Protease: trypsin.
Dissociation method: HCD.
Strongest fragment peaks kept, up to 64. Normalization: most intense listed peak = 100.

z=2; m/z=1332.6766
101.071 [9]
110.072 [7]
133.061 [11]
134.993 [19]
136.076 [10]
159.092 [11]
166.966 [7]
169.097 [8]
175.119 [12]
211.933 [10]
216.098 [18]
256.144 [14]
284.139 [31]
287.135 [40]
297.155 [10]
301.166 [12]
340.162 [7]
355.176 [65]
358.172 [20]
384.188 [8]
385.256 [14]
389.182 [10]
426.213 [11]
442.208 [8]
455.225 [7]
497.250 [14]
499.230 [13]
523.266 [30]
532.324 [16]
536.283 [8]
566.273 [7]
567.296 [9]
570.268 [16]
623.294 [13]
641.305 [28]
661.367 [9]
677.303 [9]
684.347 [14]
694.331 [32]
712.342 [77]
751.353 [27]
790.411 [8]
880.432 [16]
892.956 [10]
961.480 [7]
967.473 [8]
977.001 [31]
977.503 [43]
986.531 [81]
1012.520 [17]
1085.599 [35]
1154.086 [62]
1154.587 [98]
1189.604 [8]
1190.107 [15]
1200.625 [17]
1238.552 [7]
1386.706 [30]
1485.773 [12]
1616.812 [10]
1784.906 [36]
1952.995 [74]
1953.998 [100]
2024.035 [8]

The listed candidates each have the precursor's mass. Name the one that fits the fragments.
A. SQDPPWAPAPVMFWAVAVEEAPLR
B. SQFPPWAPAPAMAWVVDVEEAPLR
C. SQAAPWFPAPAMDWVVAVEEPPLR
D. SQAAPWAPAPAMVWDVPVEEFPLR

Best fit: D

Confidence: firm, 99%
Marked peaks:
175.119	y1
385.256	y3
532.324	y4
661.367	y5
790.411	y6
986.531	y8
1085.599	y9
1200.625	y10
1386.706	y11
1485.773	y12
1616.812	y13
1784.906	y15
892.956	y15++
1952.995	y17
977.001	y17++
2024.035	y18
1012.520	y18++
1154.086	y20++
1189.604	y21++
216.098	b2
287.135	b3
358.172	b4
455.225	b5
641.305	b6
712.342	b7
880.432	b9
340.162	b4-H2O
623.294	b6-H2O
694.331	b7-H2O
684.347	a7
169.097	internal-AP
256.144	internal-PW-CO
284.139	internal-PW
355.176	internal-APW
426.213	internal-AAPW
523.266	internal-PWAPA
567.296	internal-PAPAMV
101.071	imm. Q
159.092	imm. W
977.503	y17++ isotope
1154.587	y20++ isotope
1190.107	y21++ isotope
1953.998	y17 isotope